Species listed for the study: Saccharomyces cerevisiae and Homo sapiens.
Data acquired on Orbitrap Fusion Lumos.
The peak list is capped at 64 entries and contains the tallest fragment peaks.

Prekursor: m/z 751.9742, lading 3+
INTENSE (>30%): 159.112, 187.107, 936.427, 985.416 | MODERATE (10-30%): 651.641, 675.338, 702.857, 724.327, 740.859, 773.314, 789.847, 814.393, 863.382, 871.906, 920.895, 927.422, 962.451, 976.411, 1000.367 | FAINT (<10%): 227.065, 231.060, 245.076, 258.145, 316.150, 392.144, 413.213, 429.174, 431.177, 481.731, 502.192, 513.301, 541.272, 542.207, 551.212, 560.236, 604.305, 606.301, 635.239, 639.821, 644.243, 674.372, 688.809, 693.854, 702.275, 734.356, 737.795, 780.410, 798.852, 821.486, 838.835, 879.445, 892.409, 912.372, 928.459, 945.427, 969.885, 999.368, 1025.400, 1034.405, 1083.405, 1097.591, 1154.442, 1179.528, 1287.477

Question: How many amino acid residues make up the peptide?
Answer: The peptide has 18 residues.

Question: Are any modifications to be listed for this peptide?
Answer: Yes. Present: phosphorylation on S13 and phosphorylation on T14.

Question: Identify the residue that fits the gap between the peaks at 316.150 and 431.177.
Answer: The match is aspartate (D): gap 115.027, residue mass 115.027.

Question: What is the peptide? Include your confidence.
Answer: SVEDFMAAMQRVS(ph)T(ph)QHEK (very high, 99%)

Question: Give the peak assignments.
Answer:
- a2, 159.11
- b2, 187.11
- int. ED-H2O, 227.07
- int. ED, 245.08
- y2-H2O, 258.15
- b3, 316.15
- int. EDF, 392.14
- y3, 413.21
- b4, 431.18
- y4, 541.27
- b5-H2O, 560.24
- y11-H3PO4++, 688.81
- y10++, 702.28
- y12-H3PO4++, 724.33
- y11++, 737.80
- y12++, 773.31
- y13-H3PO4++, 789.85
- y13++, 838.84
- y14-H3PO4++, 863.38
- y14++, 912.37
- y15-H3PO4++, 920.90
- y15++, 969.89
- y16-H3PO4++, 985.42
- y16-H2O++, 1025.40
- y16++, 1034.41

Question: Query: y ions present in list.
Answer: y3, y4, y10, y11, y12, y13, y14, y15 and y16.

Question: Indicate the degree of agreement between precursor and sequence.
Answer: The expected m/z is 751.9738, making the error +0.5 ppm.

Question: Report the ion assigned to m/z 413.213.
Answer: m/z 413.213 corresponds to y3, i.e. the last 3 residues (HEK), charge 1+.